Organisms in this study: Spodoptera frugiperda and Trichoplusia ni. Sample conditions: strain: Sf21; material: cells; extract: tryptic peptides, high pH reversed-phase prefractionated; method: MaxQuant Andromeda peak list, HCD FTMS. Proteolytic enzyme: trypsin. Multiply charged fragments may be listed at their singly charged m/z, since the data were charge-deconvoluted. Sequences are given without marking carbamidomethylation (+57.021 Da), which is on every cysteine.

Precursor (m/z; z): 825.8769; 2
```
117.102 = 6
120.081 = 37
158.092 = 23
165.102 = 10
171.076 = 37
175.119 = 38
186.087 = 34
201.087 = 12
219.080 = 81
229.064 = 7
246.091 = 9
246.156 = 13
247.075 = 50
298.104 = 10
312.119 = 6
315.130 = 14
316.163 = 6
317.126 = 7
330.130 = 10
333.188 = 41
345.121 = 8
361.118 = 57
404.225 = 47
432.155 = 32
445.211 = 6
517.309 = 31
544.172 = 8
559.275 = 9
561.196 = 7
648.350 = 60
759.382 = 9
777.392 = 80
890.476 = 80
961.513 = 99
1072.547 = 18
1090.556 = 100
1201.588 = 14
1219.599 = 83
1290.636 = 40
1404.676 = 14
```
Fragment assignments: [(175.119, "y_1 +R"), (246.156, "y_2 +A"), (333.188, "y_3 +S"), (404.225, "y_4 +A"), (517.309, "y_5 +L"), (648.350, "y_6 +M"), (777.392, "y_7 +E"), (890.476, "y_8 +L"), (961.513, "y_9 +A"), (1090.556, "y_10 +E"), (1219.599, "y_11 +E"), (1290.636, "y_12 +A"), (1404.676, "y_13 +N"), (247.075, "b_2 +DM"), (361.118, "b_3 +N"), (432.155, "b_4 +A"), (561.196, "b_5 +E"), (158.092, "y_1-NH3"), (316.163, "y_3-NH3"), (759.382, "y_7-H2O"), (1072.547, "y_10-H2O"), (1201.588, "y_11-H2O"), (229.064, "b_2-H2O"), (544.172, "b_5-NH3"), (219.080, "a_2"), (186.087, "NA internal"), (201.087, "AE internal"), (246.091, "MN internal"), (312.119, "AEE-H2O internal"), (315.130, "NAE internal"), (317.126, "MNA internal"), (330.130, "AEE internal"), (445.211, "ALEM internal")]
Candidate: DMNAEEALEMLASAR [0.99]
Modifications: none
Elemental formula: C66H111N19O26S2
Monoisotopic mass: 1649.7389 Da
Share of listed intensity explained: 91%
Bond coverage: 13 of 14
Source protein: Protein Gawky isoform X1 (LOC118264424, A0A2H1WL85)
Residues: 761-775
Taxon: Spodoptera frugiperda